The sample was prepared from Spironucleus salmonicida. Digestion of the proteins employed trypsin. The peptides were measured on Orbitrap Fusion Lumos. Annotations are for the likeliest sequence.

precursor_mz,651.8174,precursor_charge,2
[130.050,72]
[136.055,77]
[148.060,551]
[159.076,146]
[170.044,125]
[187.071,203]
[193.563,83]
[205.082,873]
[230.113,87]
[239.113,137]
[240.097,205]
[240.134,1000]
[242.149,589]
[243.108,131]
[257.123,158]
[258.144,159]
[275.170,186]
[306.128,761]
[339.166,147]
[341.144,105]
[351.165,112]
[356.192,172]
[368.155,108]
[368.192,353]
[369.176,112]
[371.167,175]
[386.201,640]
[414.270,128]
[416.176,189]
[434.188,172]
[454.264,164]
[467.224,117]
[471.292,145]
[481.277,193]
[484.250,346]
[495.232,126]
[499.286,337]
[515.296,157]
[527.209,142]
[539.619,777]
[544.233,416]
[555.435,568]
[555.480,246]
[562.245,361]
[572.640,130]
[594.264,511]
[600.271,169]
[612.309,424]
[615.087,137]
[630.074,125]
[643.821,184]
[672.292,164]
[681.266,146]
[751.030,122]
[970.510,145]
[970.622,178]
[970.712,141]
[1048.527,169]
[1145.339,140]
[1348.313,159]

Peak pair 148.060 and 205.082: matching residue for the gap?
The match is glycine (G): gap 57.022, residue mass 57.021.

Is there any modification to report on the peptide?
No, nothing to report.

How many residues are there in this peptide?
Residues: 12.

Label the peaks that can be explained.
148.06 y1, 205.08 y2, 306.13 y3, 434.19 y4, 562.25 y5, 258.14 b3, 386.20 b4, 499.29 b5, 130.05 y1-18, 187.07 y2-18, 416.18 y4-18, 544.23 y5-18, 672.29 y6-18, 240.13 b3-18, 368.19 b4-18, 369.18 b4-17, 481.28 b5-18, 471.29 a5, 159.08 internal TG, 230.11 internal QT, 242.15 internal IQ, 243.11 internal NQ, 257.12 internal QQ, 356.19 internal QLN, 371.17 internal NQQ, 484.25 internal QLNQ

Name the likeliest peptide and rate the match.
GSIQLNQQQTGE, probability 99%

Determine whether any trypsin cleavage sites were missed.
The peptide contains none.